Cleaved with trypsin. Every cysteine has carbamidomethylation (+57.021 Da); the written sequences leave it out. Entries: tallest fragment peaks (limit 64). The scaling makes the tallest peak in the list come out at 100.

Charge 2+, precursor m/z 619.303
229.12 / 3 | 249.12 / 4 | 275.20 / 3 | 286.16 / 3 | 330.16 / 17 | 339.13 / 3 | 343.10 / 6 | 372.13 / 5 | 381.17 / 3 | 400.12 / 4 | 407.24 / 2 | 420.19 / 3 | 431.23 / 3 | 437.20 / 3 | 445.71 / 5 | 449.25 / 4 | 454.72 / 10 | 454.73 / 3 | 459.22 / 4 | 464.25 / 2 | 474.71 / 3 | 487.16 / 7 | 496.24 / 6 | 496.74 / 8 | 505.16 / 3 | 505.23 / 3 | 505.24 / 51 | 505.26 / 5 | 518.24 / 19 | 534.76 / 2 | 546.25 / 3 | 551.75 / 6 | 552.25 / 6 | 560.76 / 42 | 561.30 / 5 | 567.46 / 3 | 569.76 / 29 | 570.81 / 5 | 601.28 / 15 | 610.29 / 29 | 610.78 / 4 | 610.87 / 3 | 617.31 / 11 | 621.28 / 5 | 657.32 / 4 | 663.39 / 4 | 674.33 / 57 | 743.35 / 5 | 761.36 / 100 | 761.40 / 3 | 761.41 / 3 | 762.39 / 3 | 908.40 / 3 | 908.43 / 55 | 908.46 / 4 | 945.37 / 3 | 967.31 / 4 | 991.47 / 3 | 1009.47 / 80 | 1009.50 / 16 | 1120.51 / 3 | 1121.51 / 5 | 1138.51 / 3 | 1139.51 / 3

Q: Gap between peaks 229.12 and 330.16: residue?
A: The peaks are 101.04 apart, matching threonine (T) with residue mass 101.05.

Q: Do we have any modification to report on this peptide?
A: Yes, this peptide carries phosphorylation on Y8.

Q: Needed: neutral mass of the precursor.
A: Computed: 1236.591 Da. Method: (m/z − 1.00728) × 2.

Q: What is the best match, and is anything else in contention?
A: VETFSGVY(ph)KK
Confidence in the match: 0.90

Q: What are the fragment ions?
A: [(229.12, "b2"), (275.20, "y2"), (330.16, "b3"), (343.10, "internal VY(ph)"), (372.13, "internal Y(ph)K"), (400.12, "internal GVY(ph)"), (445.71, "y7-18(2+)"), (454.72, "y7(2+)"), (459.22, "b4-18"), (487.16, "internal SGVY(ph)"), (496.24, "y8-18(2+)"), (505.24, "y8(2+)"), (518.24, "y3"), (546.25, "b9(2+)"), (560.76, "y9-18(2+)"), (569.76, "y9(2+)"), (610.29, "prec-18(2+)"), (610.78, "prec-17(2+)"), (617.31, "y4"), (621.28, "b6"), (674.33, "y5"), (743.35, "y6-18"), (761.36, "y6"), (908.43, "y7"), (945.37, "b8-18"), (991.47, "y8-18"), (1009.47, "y8"), (1120.51, "y9-18"), (1121.51, "y9-17"), (1138.51, "y9"), (1139.51, "y9 isotope")]

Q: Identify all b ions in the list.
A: b2, b3, b6 and b9.

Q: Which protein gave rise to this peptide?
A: Small ribosomal subunit protein eS7 (RPS7, P62081), residues 170 to 179.

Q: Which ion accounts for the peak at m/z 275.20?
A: m/z 275.20 is due to y2, that is, the last 2 residues (KK), charge 1+.